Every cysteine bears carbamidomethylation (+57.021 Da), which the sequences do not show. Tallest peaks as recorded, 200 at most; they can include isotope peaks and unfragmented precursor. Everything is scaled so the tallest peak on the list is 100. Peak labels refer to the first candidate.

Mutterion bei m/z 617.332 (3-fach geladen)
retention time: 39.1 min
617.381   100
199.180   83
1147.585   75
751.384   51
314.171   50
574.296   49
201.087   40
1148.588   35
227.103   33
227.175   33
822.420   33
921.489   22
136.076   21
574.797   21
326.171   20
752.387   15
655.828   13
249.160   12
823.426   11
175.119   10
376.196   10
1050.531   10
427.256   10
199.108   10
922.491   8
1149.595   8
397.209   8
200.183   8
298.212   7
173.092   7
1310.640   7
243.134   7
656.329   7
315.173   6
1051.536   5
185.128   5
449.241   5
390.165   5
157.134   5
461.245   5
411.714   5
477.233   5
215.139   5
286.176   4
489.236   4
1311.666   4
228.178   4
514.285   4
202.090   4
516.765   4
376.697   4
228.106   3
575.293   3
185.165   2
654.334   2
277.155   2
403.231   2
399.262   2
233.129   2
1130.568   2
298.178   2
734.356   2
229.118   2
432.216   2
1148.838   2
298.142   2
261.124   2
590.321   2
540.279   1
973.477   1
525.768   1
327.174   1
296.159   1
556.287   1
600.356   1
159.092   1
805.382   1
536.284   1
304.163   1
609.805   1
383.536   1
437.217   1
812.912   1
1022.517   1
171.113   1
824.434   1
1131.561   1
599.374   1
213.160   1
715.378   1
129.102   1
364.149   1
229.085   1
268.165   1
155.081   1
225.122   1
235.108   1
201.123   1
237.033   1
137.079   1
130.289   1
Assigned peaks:
Y immonium	136.076
Y immonium isotope	137.079
int IA-CO	157.134
int VA	171.113
int AE-CO	173.092
y_1	175.119
int IA	185.128
int PE-CO	199.108
a_2	199.180
a_2 isotope	200.183
int AE	201.087
int EV-CO	201.123
int AE isotope	202.090
int EL-CO	215.139
int EL-H2O	225.122
int PE	227.103
b_2	227.175
int PE isotope	228.106
b_2 isotope	228.178
int EV	229.118
int YP-CO	233.129
int EL	243.134
int LY-CO	249.160
int YP	261.124
int VAP	268.165
int LY	277.155
int IAE-H2O	296.159
b_3	298.212
y_2	304.163
int IAE	314.171
int IAE isotope	315.173
int PEV	326.171
int PEV isotope	327.174
y_6++	376.196
y_6++ isotope	376.697
int YPE	390.165
int PEVA	397.209
a_4	399.262
y_3	403.231
y_7++	411.714
b_4	427.256
y_8++	461.245
int AELY	477.233
int YPEV	489.236
y_9-H2O++	516.765
y_9++	525.768
y_10++	574.296
y_10++ isotope	574.797
y_5	654.334
y_11++	655.828
y_11++ isotope	656.329
b_13-H2O++	715.378
y_6-NH3	734.356
y_6	751.384
y_6 isotope	752.387
y_7	822.420
y_7 isotope	823.426
y_7 2nd isotope	824.434
y_8	921.489
y_8 isotope	922.491
y_9	1050.531
y_9 isotope	1051.536
y_10-NH3	1130.568
y_10	1147.585
y_10 isotope	1148.588
y_10 2nd isotope	1149.595
y_11	1310.640
Ranked matches:
* IIAELYPEVAPNHVER	0.99
Modifications: none | Chemical formula: C84H132N22O25 | Bond coverage: 13 of 15 | Protein: Peptidyl-prolyl cis-trans isomerase (CCNA_01653, A0A0H3C9Y1) | Location: 48-63 | Species: Caulobacter vibrioides | Measured neutral mass: 1848.974 Da

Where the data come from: Species: Caulobacter vibrioides. Enzymatic digestion was performed using trypsin. The measurements used Q Exactive Plus as the mass spectrometer and HCD for fragmentation.